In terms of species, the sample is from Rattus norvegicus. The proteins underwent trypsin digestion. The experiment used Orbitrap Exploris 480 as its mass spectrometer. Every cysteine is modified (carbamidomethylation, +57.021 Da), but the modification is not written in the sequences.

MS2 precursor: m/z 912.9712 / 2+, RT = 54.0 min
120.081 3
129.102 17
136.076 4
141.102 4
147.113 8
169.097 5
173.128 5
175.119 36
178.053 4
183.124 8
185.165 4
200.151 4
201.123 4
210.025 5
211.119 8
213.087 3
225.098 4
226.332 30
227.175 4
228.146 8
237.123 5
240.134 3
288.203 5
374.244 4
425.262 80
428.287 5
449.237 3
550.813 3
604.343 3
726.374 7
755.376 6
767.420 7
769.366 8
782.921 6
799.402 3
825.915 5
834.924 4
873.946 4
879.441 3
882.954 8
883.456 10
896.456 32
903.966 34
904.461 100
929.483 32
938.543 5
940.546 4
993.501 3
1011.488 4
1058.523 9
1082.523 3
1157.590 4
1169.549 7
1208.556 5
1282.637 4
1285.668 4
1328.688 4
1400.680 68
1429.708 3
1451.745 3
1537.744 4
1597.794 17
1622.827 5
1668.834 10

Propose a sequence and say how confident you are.
RAPAFLSADEVQDHLR, probability 0.99

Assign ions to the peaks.
175.12: y1; 288.20: y2; 425.26: y3; 767.42: y6; 896.46: y7; 1011.49: y8; 1082.52: y9; 1169.55: y10; 1282.64: y11; 1429.71: y12; 1597.79: y14; 799.40: y14++; 1668.83: y15; 834.92: y15++; 228.15: b2; 929.48: b9; 1058.52: b10; 1157.59: b11; 1400.68: b13; 1537.74: b14; 769.37: b14++; 825.92: b15++; 879.44: y7-NH3; 211.12: b2-NH3; 200.15: a2; 903.97: parent-H2O++; 904.46: parent-NH3++; 141.10: internal AP-CO; 169.10: internal AP; 173.13: internal LS-CO; 201.12: internal LS; 240.13: internal APA; 120.08: immonium F

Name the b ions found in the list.
b2, b9, b10, b11, b13, b14 and b15.

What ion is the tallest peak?
The signal at m/z 904.461 is annotated parent-NH3++: the whole peptide after loss of ammonia.

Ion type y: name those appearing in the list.
y1, y2, y3, y6, y7, y8, y9, y10, y11, y12, y14 and y15.

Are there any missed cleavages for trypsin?
1 missed, following R1.